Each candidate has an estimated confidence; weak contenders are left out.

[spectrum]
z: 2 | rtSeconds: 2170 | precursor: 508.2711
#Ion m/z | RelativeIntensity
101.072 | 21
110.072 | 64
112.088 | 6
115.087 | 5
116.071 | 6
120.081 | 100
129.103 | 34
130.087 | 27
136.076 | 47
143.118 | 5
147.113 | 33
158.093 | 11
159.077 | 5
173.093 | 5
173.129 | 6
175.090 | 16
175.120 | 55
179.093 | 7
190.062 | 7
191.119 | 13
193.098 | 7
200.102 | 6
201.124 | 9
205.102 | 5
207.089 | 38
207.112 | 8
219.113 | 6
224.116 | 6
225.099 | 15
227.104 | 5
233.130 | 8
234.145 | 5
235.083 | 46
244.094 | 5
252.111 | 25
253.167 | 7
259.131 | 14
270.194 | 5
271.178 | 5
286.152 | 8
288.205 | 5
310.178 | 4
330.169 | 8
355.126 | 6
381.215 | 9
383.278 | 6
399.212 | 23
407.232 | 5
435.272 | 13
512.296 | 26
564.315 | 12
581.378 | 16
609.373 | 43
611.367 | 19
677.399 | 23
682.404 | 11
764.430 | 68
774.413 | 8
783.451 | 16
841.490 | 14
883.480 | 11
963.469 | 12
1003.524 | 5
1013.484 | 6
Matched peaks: {"175.120": "y1", "288.205": "y2", "435.272": "y3", "564.315": "y4", "677.399": "y5", "764.430": "y6", "252.111": "b2", "158.093": "y1-17", "270.194": "y2-18", "271.178": "y2-17", "883.480": "y7-18", "235.083": "b2-17", "224.116": "a2", "173.129": "int(SL-28)", "201.124": "int(SL)", "207.089": "int(HS-18)", "225.099": "int(HS)", "330.169": "int(SLE)", "110.072": "imm(H)", "112.088": "imm(R-17)", "120.081": "imm(F)"}
Peptide candidates:
1. NHSLEFLR (very strong)
Modifications: none
Explained intensity: 49%
Bond coverage: 6 of 7
Source protein: Asparagine--tRNA ligase (asnS, A0AAE6M6Y3)
Neutral mass: 1014.528 Da

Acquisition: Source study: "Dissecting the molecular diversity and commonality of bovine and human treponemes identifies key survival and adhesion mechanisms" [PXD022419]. Comparative genomics of bovine digital dermatitis treponemes, human treponemes and a bovine gastrointestinal treponeme, supported by shotgun proteomics of the sequenced strains grown in routine culture. Proteomes were used to confirm expression of genes unique to bovine strains, such as the phosphate utilisation cluster and the mannuronic acid sugar pathway. The digesting enzyme was trypsin. Data were collected on Q Exactive.